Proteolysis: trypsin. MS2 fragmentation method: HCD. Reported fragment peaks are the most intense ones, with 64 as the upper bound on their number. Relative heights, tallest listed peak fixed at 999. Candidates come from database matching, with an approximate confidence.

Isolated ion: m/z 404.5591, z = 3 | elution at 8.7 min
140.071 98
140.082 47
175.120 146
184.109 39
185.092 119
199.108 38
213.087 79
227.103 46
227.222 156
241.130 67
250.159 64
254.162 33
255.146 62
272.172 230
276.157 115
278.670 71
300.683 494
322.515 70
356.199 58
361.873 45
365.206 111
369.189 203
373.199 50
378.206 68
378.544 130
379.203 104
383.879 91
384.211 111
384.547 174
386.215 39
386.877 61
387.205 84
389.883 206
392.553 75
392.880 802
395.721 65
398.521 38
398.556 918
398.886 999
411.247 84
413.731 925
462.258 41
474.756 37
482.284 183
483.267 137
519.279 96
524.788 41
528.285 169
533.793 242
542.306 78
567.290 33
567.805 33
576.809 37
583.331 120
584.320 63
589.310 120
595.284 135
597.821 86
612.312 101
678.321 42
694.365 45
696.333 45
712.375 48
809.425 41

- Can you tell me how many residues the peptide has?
  Residue count: 10.

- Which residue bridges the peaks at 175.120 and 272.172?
  Here the gap is 97.052, a match for proline (P) with its residue mass of 97.053.

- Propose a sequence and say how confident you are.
  QTRPETARPR
P(correct): 99%
Close rivals: none

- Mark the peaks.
  y1 175.120, internal PE-CO 199.108, b2-NH3 213.087, internal PE 227.103, y4++ 250.159, y2-H2O 254.162, y2-NH3 255.146, y2 272.172, y7+++ 276.157, y5++ 300.683, y6-H2O++ 356.199, y9+++ 361.873, y6++ 365.206, b3-NH3 369.189, b3 386.215, precursor-H2O+++ 398.556, precursor-NH3+++ 398.886, y3-NH3 411.247, y7++ 413.731, y4-NH3 482.284, b4 483.267, b9++ 519.279, y9-NH3++ 533.793, y9++ 542.306, y5-NH3 583.331, a5 584.320, b5-NH3 595.284, b5 612.312, b6-NH3 696.333, y6-NH3 712.375, y7-NH3 809.425